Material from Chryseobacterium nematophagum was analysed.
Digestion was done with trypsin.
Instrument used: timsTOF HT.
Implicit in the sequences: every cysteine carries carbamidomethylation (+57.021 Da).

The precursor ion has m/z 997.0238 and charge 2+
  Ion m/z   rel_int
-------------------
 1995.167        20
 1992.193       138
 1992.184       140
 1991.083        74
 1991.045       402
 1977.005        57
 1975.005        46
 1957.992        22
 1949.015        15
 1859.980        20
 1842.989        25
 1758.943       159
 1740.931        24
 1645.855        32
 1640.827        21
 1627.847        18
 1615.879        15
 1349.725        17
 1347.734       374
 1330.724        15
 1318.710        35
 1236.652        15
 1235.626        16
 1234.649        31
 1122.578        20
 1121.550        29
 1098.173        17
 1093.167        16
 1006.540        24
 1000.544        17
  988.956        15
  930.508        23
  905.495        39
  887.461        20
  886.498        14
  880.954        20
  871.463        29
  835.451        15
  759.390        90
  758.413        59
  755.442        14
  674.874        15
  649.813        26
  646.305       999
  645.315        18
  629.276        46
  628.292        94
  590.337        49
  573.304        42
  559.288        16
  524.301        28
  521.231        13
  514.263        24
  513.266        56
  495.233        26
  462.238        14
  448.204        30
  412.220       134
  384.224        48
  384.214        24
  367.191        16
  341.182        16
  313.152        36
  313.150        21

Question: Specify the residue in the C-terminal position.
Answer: Residue: aspartate (D).

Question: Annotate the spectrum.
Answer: [(448.204, "y(4)"), (646.305, "y(6) +PT"), (759.390, "y(7) +I"), (1645.855, "y(15)"), (462.238, "b(4)"), (590.337, "b(5) +K"), (905.495, "b(8) +PFA"), (1006.540, "b(9) +T"), (1121.550, "b(10) +D"), (1234.649, "b(11) +L"), (1347.734, "b(12) +I"), (1758.943, "b(16)"), (1859.980, "b(17) +T"), (930.508, "b(17)++"), (628.292, "y(6)-H2O"), (629.276, "y(6)-NH3"), (1627.847, "y(15)-H2O"), (573.304, "b(5)-NH3"), (1330.724, "b(12)-NH3"), (1740.931, "b(16)-H2O"), (871.463, "b(16)-NH3++"), (1842.989, "b(17)-NH3"), (313.152, "int(PTN)"), (412.220, "int(PTNV)"), (513.266, "int(PTNVT)")]

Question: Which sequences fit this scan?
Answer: FSLNKPFATDLIPTNVTD
Estimated confidence: 0.98

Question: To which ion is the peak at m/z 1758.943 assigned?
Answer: m/z 1758.943, ion b(16), the first 16 residues (FSLNKPFATDLIPTNV), charge 1+.

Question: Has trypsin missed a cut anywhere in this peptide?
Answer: Missed cleavages: none.

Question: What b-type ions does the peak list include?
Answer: b4, b5, b8, b9, b10, b11, b12, b16 and b17.